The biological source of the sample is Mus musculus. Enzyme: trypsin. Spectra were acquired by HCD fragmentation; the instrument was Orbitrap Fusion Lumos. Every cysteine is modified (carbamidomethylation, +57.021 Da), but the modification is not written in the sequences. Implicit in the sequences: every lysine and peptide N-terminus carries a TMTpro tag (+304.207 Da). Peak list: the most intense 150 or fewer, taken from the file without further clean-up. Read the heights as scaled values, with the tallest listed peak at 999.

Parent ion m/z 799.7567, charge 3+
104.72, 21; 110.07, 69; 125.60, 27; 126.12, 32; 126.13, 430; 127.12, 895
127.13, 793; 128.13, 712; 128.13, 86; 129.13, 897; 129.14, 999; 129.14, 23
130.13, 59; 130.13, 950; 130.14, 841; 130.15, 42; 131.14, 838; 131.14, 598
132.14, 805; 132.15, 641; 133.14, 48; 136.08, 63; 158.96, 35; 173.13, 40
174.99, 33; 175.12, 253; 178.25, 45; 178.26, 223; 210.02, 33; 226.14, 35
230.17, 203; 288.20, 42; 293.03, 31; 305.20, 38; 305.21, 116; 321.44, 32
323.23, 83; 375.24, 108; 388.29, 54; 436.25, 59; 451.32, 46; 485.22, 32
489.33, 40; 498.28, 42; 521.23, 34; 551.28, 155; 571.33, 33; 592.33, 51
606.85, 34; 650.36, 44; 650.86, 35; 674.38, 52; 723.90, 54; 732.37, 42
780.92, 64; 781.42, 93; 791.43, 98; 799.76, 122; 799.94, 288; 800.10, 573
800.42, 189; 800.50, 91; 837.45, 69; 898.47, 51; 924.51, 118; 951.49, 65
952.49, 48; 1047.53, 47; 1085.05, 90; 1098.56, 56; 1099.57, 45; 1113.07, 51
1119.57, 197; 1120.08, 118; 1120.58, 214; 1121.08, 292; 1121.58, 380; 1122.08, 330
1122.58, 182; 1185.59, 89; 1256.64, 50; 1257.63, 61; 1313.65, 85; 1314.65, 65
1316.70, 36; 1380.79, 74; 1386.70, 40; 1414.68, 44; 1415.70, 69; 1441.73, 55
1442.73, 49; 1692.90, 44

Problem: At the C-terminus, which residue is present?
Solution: R, that is, arginine.

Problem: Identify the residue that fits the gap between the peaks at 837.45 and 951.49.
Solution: For a gap of 114.04, the match is asparagine (N), with residue mass 114.04.

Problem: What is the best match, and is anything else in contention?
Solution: {"MDKTGASFNYAVESIR": "90%"}

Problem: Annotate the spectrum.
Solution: 175.12 is y1 +R, 288.20 is y2 +I, 375.24 is y3 +S, 674.38 is y6 +AVE, 837.45 is y7 +Y, 951.49 is y8 +N, 1098.56 is y9 +F, 1185.59 is y10 +S, 1313.65 is y12 +GA, 1414.68 is y13 +T, 436.25 is b1 +M, 551.28 is b2 +D, 571.33 is b5 2+ +KTG, 606.85 is b6 2+ +A, 650.36 is b7 2+ +S, 723.90 is b8 2+ +F, 780.92 is b9 2+ +N, 799.76 is prec 3+, 136.08 is immonium Y, 305.21 is tag ion, 126.12 is reporter, 126.13 is reporter, 127.12 is reporter, 127.13 is reporter, 128.13 is reporter, 128.13 is reporter, 129.13 is reporter, 129.14 is reporter, 129.14 is reporter, 130.13 is reporter, 130.13 is reporter, 130.14 is reporter, 130.15 is reporter, 131.14 is reporter, 131.14 is reporter, 132.14 is reporter, 132.15 is reporter, 133.14 is reporter, 650.86 is b7 2+ M+1, 781.42 is b9 2+ M+1, 952.49 is y8 M+1, 1099.57 is y9 M+1, 1314.65 is y12 M+1, 1415.70 is y13 M+1